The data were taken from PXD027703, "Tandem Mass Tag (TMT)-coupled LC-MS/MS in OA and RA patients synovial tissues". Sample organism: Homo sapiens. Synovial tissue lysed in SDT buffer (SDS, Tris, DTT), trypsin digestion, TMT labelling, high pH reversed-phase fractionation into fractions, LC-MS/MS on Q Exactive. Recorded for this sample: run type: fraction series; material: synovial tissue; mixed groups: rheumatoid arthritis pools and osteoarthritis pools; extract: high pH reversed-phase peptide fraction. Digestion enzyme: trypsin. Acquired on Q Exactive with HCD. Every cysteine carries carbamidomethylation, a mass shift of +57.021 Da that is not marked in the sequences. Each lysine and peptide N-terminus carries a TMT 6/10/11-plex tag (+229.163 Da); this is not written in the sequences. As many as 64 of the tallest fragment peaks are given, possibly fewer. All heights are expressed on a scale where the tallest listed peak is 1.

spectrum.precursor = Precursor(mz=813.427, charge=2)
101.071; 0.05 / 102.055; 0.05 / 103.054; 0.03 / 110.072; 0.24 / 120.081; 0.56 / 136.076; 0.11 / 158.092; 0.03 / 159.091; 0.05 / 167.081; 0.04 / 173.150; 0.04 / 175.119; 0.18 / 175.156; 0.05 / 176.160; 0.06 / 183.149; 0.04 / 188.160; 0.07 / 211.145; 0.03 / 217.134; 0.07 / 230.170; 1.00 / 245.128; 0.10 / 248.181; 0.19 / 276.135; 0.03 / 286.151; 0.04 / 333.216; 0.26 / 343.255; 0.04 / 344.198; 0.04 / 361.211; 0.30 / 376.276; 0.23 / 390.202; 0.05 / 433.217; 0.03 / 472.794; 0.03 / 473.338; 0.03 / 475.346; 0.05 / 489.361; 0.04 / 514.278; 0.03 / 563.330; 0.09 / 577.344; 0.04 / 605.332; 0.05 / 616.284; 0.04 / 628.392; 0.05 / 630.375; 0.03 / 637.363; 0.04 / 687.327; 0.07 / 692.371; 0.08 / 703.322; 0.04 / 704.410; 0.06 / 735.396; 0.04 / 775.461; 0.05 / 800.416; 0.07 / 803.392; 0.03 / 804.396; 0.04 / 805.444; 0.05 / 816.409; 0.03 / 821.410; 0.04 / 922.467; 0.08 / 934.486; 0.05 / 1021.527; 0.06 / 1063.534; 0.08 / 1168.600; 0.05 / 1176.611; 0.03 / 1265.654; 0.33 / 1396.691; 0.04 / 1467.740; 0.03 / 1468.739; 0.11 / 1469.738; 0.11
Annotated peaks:
230.170 → cleaved tag
120.081 → F immonium
1265.654 → y10
361.211 → b1
333.216 → a1
175.119 → y1
245.128 → internal-PF
563.330 → y4
922.467 → y7
1063.534 → b7
692.371 → y5
217.134 → internal-PF-CO
1021.527 → y8
102.055 → E immonium
1168.600 → y9
101.071 → Q immonium
805.444 → b5
390.202 → internal-ELF
605.332 → b3
934.486 → b6
344.198 → internal-PFV
577.344 → a3
286.151 → y2-NH3
804.396 → y6-NH3
821.410 → y6
1176.611 → b8
276.135 → internal-FQ
433.217 → y3-NH3
158.092 → y1-NH3
Leading candidate: MPFVTEELFQR, good, 90%
Chemical formula: C72[13C]4H117N16[15N]O20S
Backbone bonds with an ion: 9 of 10
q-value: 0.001
From protein: Valine--tRNA ligase (VARS1, P26640)
Taxon: Homo sapiens
Termini: one end was not made by the enzyme
Stretches of unproven order: F9-Q10